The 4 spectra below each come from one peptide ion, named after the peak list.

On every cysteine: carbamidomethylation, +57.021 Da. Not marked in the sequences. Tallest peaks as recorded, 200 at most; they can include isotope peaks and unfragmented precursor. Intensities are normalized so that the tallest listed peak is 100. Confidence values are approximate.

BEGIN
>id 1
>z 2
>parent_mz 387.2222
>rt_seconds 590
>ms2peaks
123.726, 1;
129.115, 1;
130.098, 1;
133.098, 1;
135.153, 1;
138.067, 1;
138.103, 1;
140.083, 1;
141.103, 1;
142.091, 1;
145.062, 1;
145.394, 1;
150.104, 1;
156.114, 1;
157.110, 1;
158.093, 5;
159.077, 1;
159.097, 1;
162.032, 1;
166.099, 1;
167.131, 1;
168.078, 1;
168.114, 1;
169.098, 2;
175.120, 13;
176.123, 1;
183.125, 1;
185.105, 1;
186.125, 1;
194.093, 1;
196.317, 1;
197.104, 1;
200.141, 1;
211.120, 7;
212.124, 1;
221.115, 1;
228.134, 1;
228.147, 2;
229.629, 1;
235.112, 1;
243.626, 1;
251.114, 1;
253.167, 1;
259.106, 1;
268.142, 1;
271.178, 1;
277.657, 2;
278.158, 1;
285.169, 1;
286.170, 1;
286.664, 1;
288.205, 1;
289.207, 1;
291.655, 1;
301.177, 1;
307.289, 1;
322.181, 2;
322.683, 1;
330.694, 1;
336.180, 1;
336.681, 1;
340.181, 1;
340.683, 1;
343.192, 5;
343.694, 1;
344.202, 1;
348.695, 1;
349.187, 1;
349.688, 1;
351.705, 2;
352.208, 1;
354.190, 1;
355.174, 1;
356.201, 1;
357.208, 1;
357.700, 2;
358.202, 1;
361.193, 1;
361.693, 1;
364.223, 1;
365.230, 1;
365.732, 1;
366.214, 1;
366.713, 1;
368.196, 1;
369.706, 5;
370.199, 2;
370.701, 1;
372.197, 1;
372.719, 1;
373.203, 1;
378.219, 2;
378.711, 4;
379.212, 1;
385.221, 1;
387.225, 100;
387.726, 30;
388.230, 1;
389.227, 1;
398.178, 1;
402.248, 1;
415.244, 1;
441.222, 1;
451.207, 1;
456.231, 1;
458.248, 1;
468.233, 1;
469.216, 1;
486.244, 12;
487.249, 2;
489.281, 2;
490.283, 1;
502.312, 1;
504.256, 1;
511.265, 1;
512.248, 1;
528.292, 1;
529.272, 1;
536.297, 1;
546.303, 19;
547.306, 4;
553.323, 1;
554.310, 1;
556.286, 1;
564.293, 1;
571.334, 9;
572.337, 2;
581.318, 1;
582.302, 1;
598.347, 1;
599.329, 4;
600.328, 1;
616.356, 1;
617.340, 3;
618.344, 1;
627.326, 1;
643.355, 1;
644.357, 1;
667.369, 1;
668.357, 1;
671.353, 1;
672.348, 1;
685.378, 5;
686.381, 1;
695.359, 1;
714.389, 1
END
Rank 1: ARGSNLR, probability 99%
Formula: C30H56N14O10
Share of listed intensity explained: 84%
Bonds covered: 6 of 6
From protein: Large ribosomal subunit protein uL22 (LOC113503318, A0A7E5WJV7)
Measured neutral mass: 772.430 Da
Identified fragments:
  387.225 p^2+
  387.726 p^2+ M+1
  546.303 y5
  175.120 y1
  486.244 b5
  571.334 a6
  211.120 b2-17
  158.093 y1-17
  343.192 y6-17^2+
  685.378 y6-17
  378.711 p-17^2+
  599.329 b6
  547.306 y5 M+1
  489.281 y4
  378.219 p-18^2+
  572.337 a6 M+1
  228.147 b2
  487.249 b5 M+1
  351.705 y6^2+
  343.694 y6-17^2+ M+1
  686.381 y6-17 M+1
  600.328 b6 M+1
  271.178 y2-17
  288.205 y2
  528.292 y5-18
  458.248 a5
  379.212 p-17^2+ M+1
  469.216 b5-17
  402.248 y3
  529.272 y5-17
  372.197 b4
  582.302 b6-17
  385.221 y3-17
  243.626 b5^2+
  176.123 y1 M+1
  268.142 b3-17
  259.106 int GSN
  212.124 b2-17 M+1
  468.233 b5-18
  157.110 y1-18
  490.283 y4 M+1
  581.318 b6-18
  285.169 b3
  352.208 y6^2+ M+1
  228.134 int NL
  354.190 b4-18
  388.230 p^2+ M+2
  291.655 b6-17^2+
  355.174 b4-17
  159.097 y1-17 M+1
  373.203 b4 M+1
  145.062 int GS
  235.112 b5-17^2+
  200.141 int NL-28
  129.115 R immonium
  289.207 y2 M+1

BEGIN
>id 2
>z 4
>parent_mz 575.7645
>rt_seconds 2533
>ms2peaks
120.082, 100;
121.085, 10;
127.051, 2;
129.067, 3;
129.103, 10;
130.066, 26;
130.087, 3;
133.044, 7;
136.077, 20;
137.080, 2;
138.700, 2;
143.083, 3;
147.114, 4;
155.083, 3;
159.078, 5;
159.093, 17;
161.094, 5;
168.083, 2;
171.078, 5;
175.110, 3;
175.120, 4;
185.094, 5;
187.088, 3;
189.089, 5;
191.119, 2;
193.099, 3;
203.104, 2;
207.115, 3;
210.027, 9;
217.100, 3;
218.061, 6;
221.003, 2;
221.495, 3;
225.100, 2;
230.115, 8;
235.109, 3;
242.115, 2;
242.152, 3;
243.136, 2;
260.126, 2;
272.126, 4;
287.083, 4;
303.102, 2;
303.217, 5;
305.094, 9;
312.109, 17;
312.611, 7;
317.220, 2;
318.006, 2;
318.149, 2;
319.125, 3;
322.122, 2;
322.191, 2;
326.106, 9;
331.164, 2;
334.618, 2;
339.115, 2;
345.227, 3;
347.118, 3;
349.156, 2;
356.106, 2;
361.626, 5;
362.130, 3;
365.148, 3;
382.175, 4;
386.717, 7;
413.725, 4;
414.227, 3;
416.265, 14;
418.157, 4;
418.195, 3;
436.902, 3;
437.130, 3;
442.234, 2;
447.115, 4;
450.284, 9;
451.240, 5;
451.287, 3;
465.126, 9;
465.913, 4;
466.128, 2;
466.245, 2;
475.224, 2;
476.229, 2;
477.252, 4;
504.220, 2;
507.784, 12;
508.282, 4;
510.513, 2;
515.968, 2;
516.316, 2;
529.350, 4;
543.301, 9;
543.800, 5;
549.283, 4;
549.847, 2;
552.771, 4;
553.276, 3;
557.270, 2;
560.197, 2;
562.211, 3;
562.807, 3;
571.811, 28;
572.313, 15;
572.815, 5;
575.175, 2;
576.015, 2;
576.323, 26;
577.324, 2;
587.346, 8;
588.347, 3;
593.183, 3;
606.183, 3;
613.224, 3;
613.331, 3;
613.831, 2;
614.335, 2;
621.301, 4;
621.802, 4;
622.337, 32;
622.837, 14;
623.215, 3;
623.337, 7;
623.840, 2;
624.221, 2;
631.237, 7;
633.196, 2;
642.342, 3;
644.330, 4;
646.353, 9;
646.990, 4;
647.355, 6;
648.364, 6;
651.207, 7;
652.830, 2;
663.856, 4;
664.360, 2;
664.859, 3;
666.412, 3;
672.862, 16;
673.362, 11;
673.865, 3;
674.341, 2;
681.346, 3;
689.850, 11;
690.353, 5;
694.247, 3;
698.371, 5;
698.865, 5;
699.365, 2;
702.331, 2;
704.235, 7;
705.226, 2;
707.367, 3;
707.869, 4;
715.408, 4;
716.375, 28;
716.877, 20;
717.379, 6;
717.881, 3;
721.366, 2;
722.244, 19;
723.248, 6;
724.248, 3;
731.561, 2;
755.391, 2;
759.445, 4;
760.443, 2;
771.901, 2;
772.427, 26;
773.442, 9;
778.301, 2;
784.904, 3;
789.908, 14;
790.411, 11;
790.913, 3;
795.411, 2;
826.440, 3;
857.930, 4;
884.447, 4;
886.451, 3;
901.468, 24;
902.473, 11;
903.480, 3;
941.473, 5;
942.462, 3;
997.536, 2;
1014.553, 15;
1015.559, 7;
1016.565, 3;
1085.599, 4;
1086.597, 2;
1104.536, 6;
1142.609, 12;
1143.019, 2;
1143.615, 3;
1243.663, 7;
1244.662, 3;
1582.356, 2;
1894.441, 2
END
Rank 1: CGSCWAFSTTGALEGQHFRK, probability 99%
Formula: C99H146N30O30S2
Share of listed intensity explained: 64%
Bonds covered: 18 of 19
From protein: Cathepsin L-like (LOC113506377, A0A7E5WWZ6)
Measured neutral mass: 2299.029 Da
Identified fragments:
  120.082 F immonium
  622.337 y11^2+
  571.811 y10^2+
  716.375 y13^2+
  772.427 y6
  901.468 y7
  716.877 y13^2+ M+1
  722.244 b6
  159.093 W immonium
  672.862 y12^2+
  1014.553 y8
  572.313 y10^2+ M+1
  622.837 y11^2+ M+1
  789.908 y14^2+
  1142.609 y10
  507.784 y8^2+
  902.473 y7 M+1
  673.362 y12^2+ M+1
  790.411 y14^2+ M+1
  121.085 F immonium M+1
  129.103 y1-18
  305.094 b3
  450.284 y3
  543.301 y9^2+
  465.126 b4
  587.346 y4
  230.115 int TGA
  1015.559 y8 M+1
  651.207 b5
  1243.663 y11
  704.235 b6-18
  133.044 a1
  386.717 y6^2+
  623.337 y11^2+ M+2
  218.061 b2
  723.248 b6 M+1
  717.379 y13^2+ M+2
  161.094 int ST-28
  543.800 y9^2+ M+1
  159.078 int TG
  303.217 y2
  572.815 y10^2+ M+2
  189.089 int ST
  185.094 int TT-18
  171.078 int ST-18
  451.240 y7^2+
  715.408 y5
  1085.599 y9
  447.115 b4-18
  884.447 y7-17
  707.869 y13-17^2+
  418.157 int CWA
  663.856 y12-18^2+
  147.114 y1
  508.282 y8^2+ M+1
  287.083 b3-18
  1244.662 y11 M+1
  235.109 int FS
  207.115 int FS-28
  673.865 y12^2+ M+2
  588.347 y4 M+1
  623.215 a5
  217.100 int FS-18
  694.247 a6
  613.331 y11-18^2+
  790.913 y14^2+ M+2
  175.110 int TT-28
  717.881 y13^2+ M+3
  707.367 y13-18^2+
  437.130 a4
  451.287 y3 M+1
  319.125 int CW-28
  724.248 b6 M+2
  129.067 int GA
  242.152 int GAL
  562.807 y10-18^2+
  1016.565 y8 M+2
  664.859 y12-18^2+ M+2
  347.118 int CW
  130.087 y1-17
  903.480 y7 M+2
  1143.615 y10 M+1
  242.115 int TTG-18
  331.164 int TTGA
  633.196 b5-18
  1086.597 y9 M+1
  260.126 int TTG
  614.335 y11-18^2+ M+2
  613.831 y11-18^2+ M+1
  624.221 a5 M+1
  623.840 y11^2+ M+3
  203.104 int TT
  466.128 b4 M+1
  664.360 y12-18^2+ M+1
  997.536 y8-17
  243.136 int LE
  442.234 y7-18^2+

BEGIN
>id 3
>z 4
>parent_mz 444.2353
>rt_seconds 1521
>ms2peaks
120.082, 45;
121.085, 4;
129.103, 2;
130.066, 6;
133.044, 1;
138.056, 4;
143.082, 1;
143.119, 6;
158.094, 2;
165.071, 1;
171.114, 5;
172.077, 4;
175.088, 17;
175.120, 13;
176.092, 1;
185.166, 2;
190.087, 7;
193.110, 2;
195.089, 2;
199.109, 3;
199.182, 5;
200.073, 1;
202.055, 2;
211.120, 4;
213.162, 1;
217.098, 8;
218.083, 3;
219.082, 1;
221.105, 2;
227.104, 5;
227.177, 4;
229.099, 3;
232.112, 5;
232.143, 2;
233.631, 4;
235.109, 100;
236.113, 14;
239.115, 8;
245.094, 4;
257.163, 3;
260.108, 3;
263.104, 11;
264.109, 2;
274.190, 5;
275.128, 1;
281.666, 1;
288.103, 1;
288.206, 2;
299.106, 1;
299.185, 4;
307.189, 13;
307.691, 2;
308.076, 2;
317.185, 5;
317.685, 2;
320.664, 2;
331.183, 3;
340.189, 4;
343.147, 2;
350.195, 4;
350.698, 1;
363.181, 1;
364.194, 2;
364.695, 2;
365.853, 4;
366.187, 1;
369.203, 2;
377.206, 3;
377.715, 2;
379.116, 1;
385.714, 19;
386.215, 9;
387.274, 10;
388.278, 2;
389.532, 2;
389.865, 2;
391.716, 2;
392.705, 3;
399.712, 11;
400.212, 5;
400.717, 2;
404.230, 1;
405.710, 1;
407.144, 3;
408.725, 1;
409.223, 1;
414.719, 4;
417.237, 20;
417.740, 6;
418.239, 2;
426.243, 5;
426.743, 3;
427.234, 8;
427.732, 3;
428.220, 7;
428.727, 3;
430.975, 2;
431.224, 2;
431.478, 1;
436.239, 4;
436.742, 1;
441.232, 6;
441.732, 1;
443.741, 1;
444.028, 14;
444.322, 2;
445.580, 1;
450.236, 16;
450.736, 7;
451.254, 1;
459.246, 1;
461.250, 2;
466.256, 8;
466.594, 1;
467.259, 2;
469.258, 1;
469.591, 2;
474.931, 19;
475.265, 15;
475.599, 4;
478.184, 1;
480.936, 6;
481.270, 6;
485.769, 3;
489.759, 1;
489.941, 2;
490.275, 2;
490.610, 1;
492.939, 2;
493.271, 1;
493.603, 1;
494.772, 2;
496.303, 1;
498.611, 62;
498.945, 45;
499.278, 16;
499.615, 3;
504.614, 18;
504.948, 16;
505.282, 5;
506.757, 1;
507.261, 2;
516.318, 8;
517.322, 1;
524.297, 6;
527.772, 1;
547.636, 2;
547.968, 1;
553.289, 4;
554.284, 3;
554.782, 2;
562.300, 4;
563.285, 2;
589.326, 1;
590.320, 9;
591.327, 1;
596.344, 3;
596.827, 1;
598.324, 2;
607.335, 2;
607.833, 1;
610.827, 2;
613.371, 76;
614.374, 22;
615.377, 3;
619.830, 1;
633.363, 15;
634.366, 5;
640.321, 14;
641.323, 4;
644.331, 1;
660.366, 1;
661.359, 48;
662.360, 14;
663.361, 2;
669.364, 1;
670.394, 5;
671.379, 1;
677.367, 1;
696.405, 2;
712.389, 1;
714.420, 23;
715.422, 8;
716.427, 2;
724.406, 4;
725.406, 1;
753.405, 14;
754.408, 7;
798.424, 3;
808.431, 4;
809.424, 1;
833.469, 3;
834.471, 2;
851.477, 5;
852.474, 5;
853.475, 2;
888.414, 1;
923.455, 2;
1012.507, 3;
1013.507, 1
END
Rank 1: DFAARPQHHTPEIVR, probability 99%
Formula: C78H120N26O22
Share of listed intensity explained: 46%
Bonds covered: 11 of 14
From protein: RNA helicase (LOC113501367, A0A7E5WDN9)
Measured neutral mass: 1772.912 Da
Identified fragments:
  235.109 a2
  613.371 y5
  120.082 F immonium
  714.420 y6
  614.374 y5 M+1
  417.237 y7-18^2+
  504.614 y13^3+
  504.948 y13^3+ M+1
  236.113 a2 M+1
  640.321 b6-18
  175.120 y1
  307.189 y5^2+
  263.104 b2
  387.274 y3
  715.422 y6 M+1
  239.115 int HT
  516.318 y4
  480.936 y12^3+
  481.270 y12^3+ M+1
  417.740 y7-18^2+ M+1
  852.474 y7 M+1
  227.104 int PE
  171.114 int TP-28
  505.282 y13^3+ M+2
  851.477 y7
  426.243 y7^2+
  274.190 y2
  211.120 int HT-28
  641.323 b6-18 M+1
  299.185 int AAR
  340.189 int PEI
  121.085 F immonium M+1
  245.094 b2-18
  596.344 y5-17
  615.377 y5 M+2
  833.469 y7-18
  257.163 y2-17
  426.743 y7^2+ M+1
  199.109 int TP
  485.769 y8-18^2+
  307.691 y5^2+ M+1
  923.455 b8
  598.324 y10-18^2+
  264.109 b2 M+1
  418.239 y7-18^2+ M+2
  716.427 y6 M+2
  185.166 int IV-28
  221.105 int HT-18
  320.664 b6-18^2+
  853.475 y7 M+2
  494.772 y8^2+
  158.094 y1-17
  607.335 y10^2+
  696.405 y6-18
  388.278 y3 M+1
  834.471 y7-18 M+1
  363.181 int PQH
  275.128 int HH
  517.322 y4 M+1
  607.833 y10^2+ M+1
  712.389 y12-17^2+
  143.082 int AA
  213.162 int IV

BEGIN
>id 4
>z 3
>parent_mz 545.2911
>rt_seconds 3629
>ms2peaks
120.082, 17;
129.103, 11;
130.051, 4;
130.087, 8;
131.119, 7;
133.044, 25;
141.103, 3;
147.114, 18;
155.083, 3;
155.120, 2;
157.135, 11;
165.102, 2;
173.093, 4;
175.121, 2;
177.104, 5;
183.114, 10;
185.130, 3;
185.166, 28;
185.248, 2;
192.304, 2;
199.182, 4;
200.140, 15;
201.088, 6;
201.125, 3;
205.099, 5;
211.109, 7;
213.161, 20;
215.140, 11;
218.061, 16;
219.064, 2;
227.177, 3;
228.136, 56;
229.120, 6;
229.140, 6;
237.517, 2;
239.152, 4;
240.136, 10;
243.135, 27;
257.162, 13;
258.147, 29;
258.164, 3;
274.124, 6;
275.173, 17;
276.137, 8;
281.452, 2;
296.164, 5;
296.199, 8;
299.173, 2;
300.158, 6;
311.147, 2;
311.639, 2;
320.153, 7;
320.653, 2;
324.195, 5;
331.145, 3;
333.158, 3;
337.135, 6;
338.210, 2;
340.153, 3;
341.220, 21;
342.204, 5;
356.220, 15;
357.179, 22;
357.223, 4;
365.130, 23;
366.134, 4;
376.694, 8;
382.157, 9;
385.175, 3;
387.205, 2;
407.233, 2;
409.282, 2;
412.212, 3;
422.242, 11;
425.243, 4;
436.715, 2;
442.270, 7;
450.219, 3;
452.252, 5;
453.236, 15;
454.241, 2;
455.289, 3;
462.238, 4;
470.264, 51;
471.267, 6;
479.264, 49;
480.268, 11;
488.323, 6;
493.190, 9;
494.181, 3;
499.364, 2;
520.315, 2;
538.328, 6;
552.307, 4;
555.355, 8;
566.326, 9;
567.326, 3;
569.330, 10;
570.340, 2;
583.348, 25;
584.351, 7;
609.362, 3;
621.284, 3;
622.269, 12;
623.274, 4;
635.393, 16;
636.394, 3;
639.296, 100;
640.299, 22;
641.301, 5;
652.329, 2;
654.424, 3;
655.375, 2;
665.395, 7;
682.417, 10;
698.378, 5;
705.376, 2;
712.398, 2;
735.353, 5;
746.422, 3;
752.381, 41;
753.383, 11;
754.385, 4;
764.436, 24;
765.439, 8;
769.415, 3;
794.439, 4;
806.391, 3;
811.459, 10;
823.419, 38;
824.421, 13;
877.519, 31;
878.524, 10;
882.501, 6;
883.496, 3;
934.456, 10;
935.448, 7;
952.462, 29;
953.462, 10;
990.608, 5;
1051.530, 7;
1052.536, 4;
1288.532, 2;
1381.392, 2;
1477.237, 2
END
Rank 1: LNIELVEALCGFQK, probability 99%
Formula: C73H120N18O22S
Share of listed intensity explained: 80%
Bonds covered: 12 of 13
From protein: DnaJ homolog subfamily A member 1 (LOC113500490, A0A7E5W8U8)
Measured neutral mass: 1632.851 Da
Identified fragments:
  639.296 y5
  228.136 b2
  470.264 b4
  479.264 y4
  752.381 y6
  823.419 y7
  258.147 y2-17
  952.462 y8
  185.166 int LV-28
  243.135 int IE
  133.044 C(cam) immonium
  583.348 b5
  365.130 int CGF
  640.299 y5 M+1
  357.179 int NIE
  341.220 b3
  213.161 int LV
  147.114 y1
  275.173 y2
  120.082 F immonium
  218.061 int CG
  453.236 b4-17
  356.220 int IEL
  200.140 a2
  824.421 y7 M+1
  257.162 y2-18
  622.269 y5-17
  422.242 y3
  480.268 y4 M+1
  215.140 int IE-28
  753.383 y6 M+1
  129.103 y1-18
  157.135 int AL-28
  934.456 y8-18
  682.417 b6
  240.136 y4^2+
  811.459 b7
  953.462 y8 M+1
  493.190 int CGFQ
  566.326 b5-17
  276.137 int FQ
  376.694 y6^2+
  130.087 y1-17
  555.355 a5
  584.351 b5 M+1
  442.270 a4
  665.395 b6-17
  320.153 y5^2+
  1051.530 y9
  211.109 b2-17
  471.267 b4 M+1
  229.140 b2 M+1
  201.088 int EA
  882.501 b8
  274.124 int LC
  229.120 int VE
  300.158 int VEA
  205.099 int GF
  177.104 int GF-28
  735.353 y6-17
  452.252 b4-18
  342.204 int ELV
  641.301 y5 M+2
  324.195 b3-17
  366.134 int CGF M+1
  173.093 int EA-28
  462.238 y4-17
  794.439 b7-17
  1052.536 y9 M+1
  623.274 y5-17 M+1
  357.223 int IEL M+1
  754.385 y6 M+2
  185.130 int AL
  412.212 y7^2+
  258.164 y2-18 M+1
  333.158 int GFQ
  201.125 int VE-28
  455.289 int IELV
  806.391 y7-17
  654.424 a6
  567.326 b5-17 M+1
  331.145 int LCG
  311.639 y5-17^2+
  454.241 b4-17 M+1
  338.210 int IEL-18
  219.064 int CG M+1
  320.653 y5^2+ M+1

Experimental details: The origin of the sample is Trichoplusia ni. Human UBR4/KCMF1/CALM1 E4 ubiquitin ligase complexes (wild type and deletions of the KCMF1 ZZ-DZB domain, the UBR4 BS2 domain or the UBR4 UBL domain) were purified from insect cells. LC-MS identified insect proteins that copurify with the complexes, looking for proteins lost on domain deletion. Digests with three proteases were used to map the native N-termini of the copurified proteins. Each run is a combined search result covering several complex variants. Experimental condition: strain: High Five cells; material: purified recombinant human UBR4/KCMF1/CALM1 complex with copurified insect proteins; extract: HisTrap affinity and size-exclusion purification. Enzymatic digestion was performed using trypsin. Spectra were recorded on Orbitrap Exploris 480 using HCD fragmentation.